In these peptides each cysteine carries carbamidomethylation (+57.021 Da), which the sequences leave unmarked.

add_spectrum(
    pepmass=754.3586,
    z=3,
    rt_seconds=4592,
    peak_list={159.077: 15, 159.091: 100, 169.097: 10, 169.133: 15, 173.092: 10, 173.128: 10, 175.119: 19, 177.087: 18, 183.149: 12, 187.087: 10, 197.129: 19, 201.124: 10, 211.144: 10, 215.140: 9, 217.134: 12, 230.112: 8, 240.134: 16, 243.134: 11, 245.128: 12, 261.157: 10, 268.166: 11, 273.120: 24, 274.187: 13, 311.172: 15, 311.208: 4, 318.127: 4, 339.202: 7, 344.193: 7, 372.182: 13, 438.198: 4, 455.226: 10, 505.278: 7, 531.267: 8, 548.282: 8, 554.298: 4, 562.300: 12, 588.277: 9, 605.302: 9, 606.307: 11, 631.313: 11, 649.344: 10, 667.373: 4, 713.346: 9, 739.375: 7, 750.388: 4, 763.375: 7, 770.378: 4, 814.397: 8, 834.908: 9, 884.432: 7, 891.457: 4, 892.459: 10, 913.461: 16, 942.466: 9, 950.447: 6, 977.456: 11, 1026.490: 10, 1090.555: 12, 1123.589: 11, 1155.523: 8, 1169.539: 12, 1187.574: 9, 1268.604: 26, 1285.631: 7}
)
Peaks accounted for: 159.077 (y2-H2O), 159.091 (Imm-W), 169.133 (a2), 177.087 (y2), 197.129 (b2), 240.134 (internal-PAA), 261.157 (b6-NH3++), 268.166 (b3), 311.172 (internal-PAAA), 311.208 (a4), 339.202 (b4), 667.373 (b7), 763.375 (b14++), 884.432 (b16++), 1026.490 (b10), 1155.523 (b11), 1268.604 (b12)
Top candidate: VPAAAKEEDDELKELEMWAS (99%)
Mods: none | Molecular formula: C98H153N23O36S | Monoisotopic mass: 2260.0569 Da | Intensity explained: 39% | Organism: Dreissena polymorpha | Observed mass: 2260.054 Da | Order taken from the database: V1-P2, A5-E7, E8-D10, K13-E14, L15-E16, M17-W18, A19-S20

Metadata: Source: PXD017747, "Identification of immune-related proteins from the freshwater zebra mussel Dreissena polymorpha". Taxon: Dreissena polymorpha. Protease for the digest: trypsin. Spectrometer: Q Exactive HF.